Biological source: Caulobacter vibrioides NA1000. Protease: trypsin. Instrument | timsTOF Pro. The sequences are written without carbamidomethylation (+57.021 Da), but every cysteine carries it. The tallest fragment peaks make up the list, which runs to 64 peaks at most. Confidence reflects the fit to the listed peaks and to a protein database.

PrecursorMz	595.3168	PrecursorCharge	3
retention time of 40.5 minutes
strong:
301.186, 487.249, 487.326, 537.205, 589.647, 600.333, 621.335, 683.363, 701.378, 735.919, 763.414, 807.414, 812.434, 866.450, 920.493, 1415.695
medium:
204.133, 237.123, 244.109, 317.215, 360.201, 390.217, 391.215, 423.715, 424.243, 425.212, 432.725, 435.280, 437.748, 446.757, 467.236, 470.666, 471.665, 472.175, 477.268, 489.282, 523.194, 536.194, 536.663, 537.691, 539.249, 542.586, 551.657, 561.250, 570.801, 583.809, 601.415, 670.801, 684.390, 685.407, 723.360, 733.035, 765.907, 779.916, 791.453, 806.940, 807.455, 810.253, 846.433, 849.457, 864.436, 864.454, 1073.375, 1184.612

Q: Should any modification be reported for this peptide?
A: Nope.

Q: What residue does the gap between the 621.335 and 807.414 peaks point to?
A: The peaks are 186.079 apart, matching tryptophan (W) with residue mass 186.079.

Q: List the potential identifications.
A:
- AAIIHDWLYTIGEPGK	99%

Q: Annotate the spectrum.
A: 204.133: y2, 301.186: y3, 487.249: y5, 600.333: y6, 701.378: y7, 864.454: y8, 432.725: y8++, 1415.695: y12, 621.335: b6, 807.414: b7, 920.493: b8, 1184.612: b10, 683.363: y7-H2O, 846.433: y8-H2O, 423.715: y8-H2O++, 812.434: y14-H2O++, 583.809: b10-H2O++, 589.647: precursor-NH3+++

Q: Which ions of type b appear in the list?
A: b6, b7, b8 and b10.